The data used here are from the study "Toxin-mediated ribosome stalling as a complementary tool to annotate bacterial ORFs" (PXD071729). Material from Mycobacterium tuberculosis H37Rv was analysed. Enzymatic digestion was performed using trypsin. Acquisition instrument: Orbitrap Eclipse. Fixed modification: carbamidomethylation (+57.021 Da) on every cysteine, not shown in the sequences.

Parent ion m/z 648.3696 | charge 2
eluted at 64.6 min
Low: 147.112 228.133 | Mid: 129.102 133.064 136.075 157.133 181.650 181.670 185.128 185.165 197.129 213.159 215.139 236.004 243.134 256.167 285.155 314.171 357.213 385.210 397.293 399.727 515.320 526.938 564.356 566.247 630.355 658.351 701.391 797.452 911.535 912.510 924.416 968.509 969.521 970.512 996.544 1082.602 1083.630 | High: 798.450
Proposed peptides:
1) LEAALPPTATGVR | 90%
Modified residues: none | Chemical formula: C57H98N16O18 | Error: +0.1 ppm | Explained intensity: 41% | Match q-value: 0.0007 | Residues the ladder does not order: L1-E2, P7-R13
Peak assignments: 215.139: a(2), 243.134: b(2), 256.167: internal AAL, 314.171: b(3), 357.213: a(4), 385.210: b(4), 399.727: y(8)^2, 701.391: y(7), 798.450: y(8), 911.535: y(9)